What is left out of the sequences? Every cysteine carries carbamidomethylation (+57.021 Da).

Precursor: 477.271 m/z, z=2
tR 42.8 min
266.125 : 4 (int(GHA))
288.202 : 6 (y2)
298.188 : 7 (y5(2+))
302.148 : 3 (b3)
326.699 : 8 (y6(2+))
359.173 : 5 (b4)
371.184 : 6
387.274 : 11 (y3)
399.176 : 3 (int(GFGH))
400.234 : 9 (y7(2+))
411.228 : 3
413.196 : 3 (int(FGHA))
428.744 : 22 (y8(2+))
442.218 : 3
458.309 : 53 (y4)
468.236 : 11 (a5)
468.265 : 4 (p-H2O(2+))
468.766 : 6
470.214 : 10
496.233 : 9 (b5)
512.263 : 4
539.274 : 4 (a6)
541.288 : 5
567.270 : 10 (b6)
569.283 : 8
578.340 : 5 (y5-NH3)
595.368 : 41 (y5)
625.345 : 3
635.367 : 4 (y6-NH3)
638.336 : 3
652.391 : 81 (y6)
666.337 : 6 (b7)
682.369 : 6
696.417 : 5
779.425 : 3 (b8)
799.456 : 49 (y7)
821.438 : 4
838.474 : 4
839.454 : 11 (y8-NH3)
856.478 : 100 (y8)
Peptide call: PGFGHAVLR [0.99]
Modified residues: none; Theoretical neutral mass: 952.5243 Da; Share of listed intensity explained: 87%; Precursor neutral mass: 952.527 Da; Cleavage: one end was not made by the enzyme; Residues whose order the peaks leave open: none

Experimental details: The sample was sourced from Adineta vaga. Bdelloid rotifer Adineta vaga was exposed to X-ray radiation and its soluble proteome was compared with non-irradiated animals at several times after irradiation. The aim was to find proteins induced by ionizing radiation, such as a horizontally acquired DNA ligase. Sample conditions: material: whole animal soluble protein extract. Cleaved with trypsin. The measurements were made on timsTOF Pro.